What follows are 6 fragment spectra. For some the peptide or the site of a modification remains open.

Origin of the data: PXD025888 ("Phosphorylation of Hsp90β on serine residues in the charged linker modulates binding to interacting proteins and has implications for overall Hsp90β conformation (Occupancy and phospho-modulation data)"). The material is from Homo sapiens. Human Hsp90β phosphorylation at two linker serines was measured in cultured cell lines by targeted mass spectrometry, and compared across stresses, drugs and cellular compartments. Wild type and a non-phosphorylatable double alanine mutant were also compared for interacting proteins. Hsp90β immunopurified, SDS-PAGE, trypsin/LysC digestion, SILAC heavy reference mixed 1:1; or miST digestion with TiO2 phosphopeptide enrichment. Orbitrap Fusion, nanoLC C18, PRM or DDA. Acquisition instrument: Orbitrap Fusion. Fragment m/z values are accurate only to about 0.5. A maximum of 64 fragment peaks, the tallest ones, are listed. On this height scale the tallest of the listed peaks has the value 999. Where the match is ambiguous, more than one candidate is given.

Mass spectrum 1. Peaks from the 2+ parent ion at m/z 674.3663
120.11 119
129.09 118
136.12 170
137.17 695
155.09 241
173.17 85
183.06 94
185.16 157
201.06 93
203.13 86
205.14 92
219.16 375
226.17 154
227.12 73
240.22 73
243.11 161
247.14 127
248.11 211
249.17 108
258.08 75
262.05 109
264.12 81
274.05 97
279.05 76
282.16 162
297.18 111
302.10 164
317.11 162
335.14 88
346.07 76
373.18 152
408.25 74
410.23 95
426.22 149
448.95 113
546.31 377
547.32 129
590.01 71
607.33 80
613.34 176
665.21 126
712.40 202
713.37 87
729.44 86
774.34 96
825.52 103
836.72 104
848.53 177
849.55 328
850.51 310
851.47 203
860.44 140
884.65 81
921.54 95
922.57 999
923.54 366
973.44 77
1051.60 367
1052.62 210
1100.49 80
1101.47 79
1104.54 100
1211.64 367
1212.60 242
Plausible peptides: {"K(+8)C(cam)EPIVMTVPR(+10)": "99%"}
Monoisotopic mass: 1346.7169 Da
Annotated peaks: y1+ 185.16; y2+ 282.16; y5+ 613.34; y6+ 712.40; y7+ 825.52; y8+ 922.57; y9+ 1051.60; y10+ 1211.64; b2+ 297.18; b3+ 426.22; y2-H2O+ 264.12; b2-H2O+ 279.05; b3-H2O+ 408.25; b7-H2O+ 848.53; y6+ iso1 713.37; y8+ iso1 923.54; y9+ iso1 1052.62; y10+ iso1 1212.60

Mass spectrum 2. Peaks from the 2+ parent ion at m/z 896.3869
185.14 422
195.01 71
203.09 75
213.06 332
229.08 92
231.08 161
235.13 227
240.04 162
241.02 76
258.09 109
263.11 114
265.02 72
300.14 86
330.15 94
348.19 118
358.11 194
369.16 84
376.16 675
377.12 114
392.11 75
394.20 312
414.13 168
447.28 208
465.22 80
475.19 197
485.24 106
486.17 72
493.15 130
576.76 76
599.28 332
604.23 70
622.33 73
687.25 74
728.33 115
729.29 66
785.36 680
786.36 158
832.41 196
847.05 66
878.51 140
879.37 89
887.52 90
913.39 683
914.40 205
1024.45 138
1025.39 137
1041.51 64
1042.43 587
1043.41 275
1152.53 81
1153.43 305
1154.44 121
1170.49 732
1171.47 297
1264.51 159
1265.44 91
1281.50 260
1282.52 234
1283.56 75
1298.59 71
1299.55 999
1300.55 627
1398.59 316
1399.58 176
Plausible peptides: {"ETYVEQEQGENANDR(+10)": "99%"}
Monoisotopic mass: 1790.7583 Da
Annotated peaks: y1+ 185.14; y2+ 300.14; y3+ 414.13; y4+ 485.24; y5+ 599.28; y6+ 728.33; y7+ 785.36; y8+ 913.39; y9+ 1042.43; y10+ 1170.49; y11+ 1299.55; y12+ 1398.59; b2+ 231.08; b3+ 394.20; b4+ 493.15; b5+ 622.33; y9-H2O+ 1024.45; y10-H2O+ 1152.53; y10-NH3+ 1153.43; y10-H2O++ 576.76; y11-H2O+ 1281.50; b2-H2O+ 213.06; b3-H2O+ 376.16; b4-H2O+ 475.19; b5-H2O+ 604.23; a2+ 203.09; a4+ 465.22; parent-H2O++ 887.52; b3-H2O+ iso1 377.12; y6+ iso1 729.29; y7+ iso1 786.36; y8+ iso1 914.40; y9+ iso1 1043.41; y10-NH3+ iso1 1154.44; y10+ iso1 1171.47; y11+ iso1 1300.55; y12+ iso1 1399.58

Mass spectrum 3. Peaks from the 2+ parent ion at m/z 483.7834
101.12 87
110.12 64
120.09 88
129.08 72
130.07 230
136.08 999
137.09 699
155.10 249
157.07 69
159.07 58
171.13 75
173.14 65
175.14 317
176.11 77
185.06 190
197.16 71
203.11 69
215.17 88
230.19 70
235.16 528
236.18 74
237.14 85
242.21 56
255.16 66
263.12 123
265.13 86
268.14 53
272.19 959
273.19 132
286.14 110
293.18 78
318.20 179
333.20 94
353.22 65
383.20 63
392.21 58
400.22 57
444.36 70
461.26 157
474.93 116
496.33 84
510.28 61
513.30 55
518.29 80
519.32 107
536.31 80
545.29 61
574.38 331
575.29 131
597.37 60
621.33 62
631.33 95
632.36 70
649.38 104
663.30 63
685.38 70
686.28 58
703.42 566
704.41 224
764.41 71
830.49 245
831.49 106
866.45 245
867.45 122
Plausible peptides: {"K(+8)GLDNLYK(+8)": "99%"}
Monoisotopic mass: 965.5517 Da
Annotated peaks: y1+ 155.10; y2+ 318.20; y4+ 545.29; y7+ 830.49; b5+ 536.31; b6+ 649.38; b5-H2O+ 518.29; b5-NH3+ 519.32; b6-H2O+ 631.33; parent-H2O++ 474.93; imm. Y 136.08; y7+ iso1 831.49

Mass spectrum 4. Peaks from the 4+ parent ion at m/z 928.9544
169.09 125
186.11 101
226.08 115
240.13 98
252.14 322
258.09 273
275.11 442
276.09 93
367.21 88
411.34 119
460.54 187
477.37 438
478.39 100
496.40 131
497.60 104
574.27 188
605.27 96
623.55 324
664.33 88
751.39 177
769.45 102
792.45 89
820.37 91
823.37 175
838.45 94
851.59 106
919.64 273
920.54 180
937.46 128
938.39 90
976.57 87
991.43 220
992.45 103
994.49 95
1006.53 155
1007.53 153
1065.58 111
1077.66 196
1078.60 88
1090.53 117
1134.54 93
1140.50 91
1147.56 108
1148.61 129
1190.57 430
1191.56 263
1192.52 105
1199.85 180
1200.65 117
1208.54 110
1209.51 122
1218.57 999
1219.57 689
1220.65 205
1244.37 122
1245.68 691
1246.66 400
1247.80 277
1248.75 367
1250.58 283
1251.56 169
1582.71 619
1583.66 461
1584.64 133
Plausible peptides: none found

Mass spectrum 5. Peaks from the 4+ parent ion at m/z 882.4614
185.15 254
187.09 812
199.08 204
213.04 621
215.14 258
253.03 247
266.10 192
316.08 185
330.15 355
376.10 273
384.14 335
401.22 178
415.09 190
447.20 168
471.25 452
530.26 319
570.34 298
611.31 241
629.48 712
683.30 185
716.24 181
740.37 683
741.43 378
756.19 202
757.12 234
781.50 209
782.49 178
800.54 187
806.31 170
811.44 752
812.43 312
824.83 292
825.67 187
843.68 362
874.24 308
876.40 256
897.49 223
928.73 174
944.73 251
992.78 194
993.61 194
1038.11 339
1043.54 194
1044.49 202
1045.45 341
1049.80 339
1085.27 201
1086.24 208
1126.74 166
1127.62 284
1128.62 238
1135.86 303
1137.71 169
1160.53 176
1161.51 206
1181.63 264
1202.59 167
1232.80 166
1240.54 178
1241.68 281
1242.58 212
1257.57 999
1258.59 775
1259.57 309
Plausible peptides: {"TLDAEVVEK(+8)PAK(+8)EETVVENATPDYAAGLVSTQK(+8)": "99%"}
Monoisotopic mass: 3525.8152 Da
Annotated peaks: y3+ 384.14; y4+ 471.25; y5+ 570.34; y6+ 683.30; y7+ 740.37; y8+ 811.44; y10+ 1045.45; y11+ 1160.53; y12+ 1257.57; b2+ 215.14; b3+ 330.15; b4+ 401.22; b5+ 530.26; b11+ 1161.51; b18++ 992.78; b19++ 1049.80; b20++ 1085.27; b21++ 1135.86; b23++ 1241.68; y2-NH3+ 266.10; b6-H2O+ 611.31; b21-H2O++ 1126.74; b23-H2O++ 1232.80; a2+ 187.09; y12++ or b6+ 629.48; y7+ iso1 741.43; y8+ iso1 812.43; y12+ iso1 1258.59

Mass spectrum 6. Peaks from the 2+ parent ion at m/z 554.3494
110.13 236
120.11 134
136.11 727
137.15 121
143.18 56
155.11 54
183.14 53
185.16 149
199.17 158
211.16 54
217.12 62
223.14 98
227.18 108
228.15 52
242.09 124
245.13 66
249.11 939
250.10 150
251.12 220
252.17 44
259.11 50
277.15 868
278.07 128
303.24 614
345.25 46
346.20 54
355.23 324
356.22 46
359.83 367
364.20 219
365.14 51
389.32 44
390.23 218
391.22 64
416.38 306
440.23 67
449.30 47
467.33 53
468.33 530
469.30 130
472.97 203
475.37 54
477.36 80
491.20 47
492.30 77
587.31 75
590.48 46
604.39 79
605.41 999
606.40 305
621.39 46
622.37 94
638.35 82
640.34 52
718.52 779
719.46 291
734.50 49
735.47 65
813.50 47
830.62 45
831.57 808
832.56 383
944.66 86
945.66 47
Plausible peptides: {"YLLLHLLGR(+10)": "99%"}
Monoisotopic mass: 1106.6840 Da
Annotated peaks: y1+ 185.16; y2+ 242.09; y3+ 355.23; y4+ 468.33; y5+ 605.41; y5++ 303.24; y6+ 718.52; y6++ 359.83; y7+ 831.57; y7++ 416.38; y8+ 944.66; y8++ 472.97; b2+ 277.15; b3+ 390.23; b5+ 640.34; b2-H2O+ 259.11; b5-H2O+ 622.37; b6-H2O+ 735.47; a2+ 249.11; a4+ 475.37; imm. H 110.13; y3+ iso1 356.22; b3+ iso1 391.22; y4+ iso1 469.30; y5+ iso1 606.40; y6+ iso1 719.46; y7+ iso1 832.56; y8+ iso1 945.66